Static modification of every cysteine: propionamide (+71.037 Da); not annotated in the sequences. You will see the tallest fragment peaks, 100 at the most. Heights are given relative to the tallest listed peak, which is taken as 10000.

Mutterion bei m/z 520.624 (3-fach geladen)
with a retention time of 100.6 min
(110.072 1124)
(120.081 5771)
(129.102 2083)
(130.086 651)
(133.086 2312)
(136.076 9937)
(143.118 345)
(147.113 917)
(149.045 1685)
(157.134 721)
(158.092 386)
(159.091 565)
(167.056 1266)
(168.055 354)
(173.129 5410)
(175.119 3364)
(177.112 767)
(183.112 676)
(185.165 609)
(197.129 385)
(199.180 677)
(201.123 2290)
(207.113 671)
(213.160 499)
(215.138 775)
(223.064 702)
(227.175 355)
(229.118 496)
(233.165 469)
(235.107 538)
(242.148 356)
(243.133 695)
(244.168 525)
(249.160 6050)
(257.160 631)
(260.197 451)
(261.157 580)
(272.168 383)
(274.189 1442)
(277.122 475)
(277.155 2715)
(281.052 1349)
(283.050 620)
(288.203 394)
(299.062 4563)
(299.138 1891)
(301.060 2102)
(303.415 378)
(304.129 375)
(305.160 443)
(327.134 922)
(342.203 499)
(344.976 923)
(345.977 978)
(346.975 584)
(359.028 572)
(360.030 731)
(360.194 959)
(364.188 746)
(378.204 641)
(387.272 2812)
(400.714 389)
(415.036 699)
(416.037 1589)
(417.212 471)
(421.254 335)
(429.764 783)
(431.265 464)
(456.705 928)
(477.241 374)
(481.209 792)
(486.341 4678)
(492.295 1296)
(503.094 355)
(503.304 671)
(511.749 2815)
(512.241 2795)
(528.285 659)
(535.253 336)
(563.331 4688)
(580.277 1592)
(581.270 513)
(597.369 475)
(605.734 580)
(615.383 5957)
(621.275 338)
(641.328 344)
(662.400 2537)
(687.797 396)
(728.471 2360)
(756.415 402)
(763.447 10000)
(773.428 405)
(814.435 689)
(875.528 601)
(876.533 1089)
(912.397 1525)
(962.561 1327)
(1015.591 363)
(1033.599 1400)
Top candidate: SLYYASFLEVLVR
Confidence: high, 99%
Modified residues: none
Molecular formula: C75H114N16O20
Calculated mass: 1558.8395 Da
Organism: Homo sapiens
Residues whose order the peaks leave open: S1-L2
Identified fragments:
m/z 175.119: y(1)
m/z 274.189: y(2)
m/z 387.272: y(3)
m/z 486.341: y(4)
m/z 615.383: y(5)
m/z 728.471: y(6)
m/z 875.528: y(7)
m/z 962.561: y(8)
m/z 1033.599: y(9)
m/z 201.123: b(2)
m/z 364.188: b(3)
m/z 158.092: y(1)-NH3
m/z 257.160: y(2)-NH3
m/z 597.369: y(5)-H2O
m/z 429.764: y(7)-NH3²⁺
m/z 1015.591: y(9)-H2O
m/z 183.112: b(2)-H2O
m/z 580.277: b(5)-H2O
m/z 173.129: a(2)
m/z 342.203: int(LEV)
m/z 120.081: F immonium
m/z 136.076: Y immonium

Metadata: Species sampled: Homo sapiens. Recorded for this sample: material: anti-Flag immunoprecipitate from whole-cell lysate; extract: Flag affinity pull-down, SDS-PAGE gel bands. Protease for the digest: trypsin. MS2 spectra: HCD, acquired on Q Exactive HF.